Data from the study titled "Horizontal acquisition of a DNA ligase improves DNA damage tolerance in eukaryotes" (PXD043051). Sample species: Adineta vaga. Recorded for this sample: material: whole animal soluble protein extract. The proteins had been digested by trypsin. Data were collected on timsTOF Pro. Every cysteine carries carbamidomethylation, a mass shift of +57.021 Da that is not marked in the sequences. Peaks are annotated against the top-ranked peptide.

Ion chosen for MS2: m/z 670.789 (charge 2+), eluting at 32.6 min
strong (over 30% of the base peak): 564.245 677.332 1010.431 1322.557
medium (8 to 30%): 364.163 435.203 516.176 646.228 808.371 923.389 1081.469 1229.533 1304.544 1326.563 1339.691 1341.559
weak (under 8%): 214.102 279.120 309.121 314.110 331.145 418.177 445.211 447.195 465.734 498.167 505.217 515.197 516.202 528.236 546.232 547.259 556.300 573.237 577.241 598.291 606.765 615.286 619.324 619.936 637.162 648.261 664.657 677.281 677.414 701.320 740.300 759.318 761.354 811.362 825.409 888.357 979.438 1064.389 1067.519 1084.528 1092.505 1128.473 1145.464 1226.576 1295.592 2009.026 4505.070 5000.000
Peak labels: 364.16 (y3), 435.20 (y4), 564.25 (y5), 677.33 (y6), 808.37 (y7), 923.39 (y8), 1010.43 (y9), 1081.47 (y10), 606.77 (y11 2+), 331.15 (b3), 418.18 (b4), 546.23 (y5-H2O), 515.20 (b5-H2O), 516.18 (b5-NH3), 646.23 (b6-H2O), 759.32 (b7-H2O), 888.36 (b8-H2O), 445.21 (MIEA internal), 447.20 (SDMI internal)
Sequences that fit:
- QMASDMIEACGK - 0.99
Elemental formula: C52H89N15O20S3 | Calculated mass: 1339.5570 Da | Matched intensity: 44% | Measured neutral mass: 1339.563 Da | Residues whose order the peaks leave open: C10-K12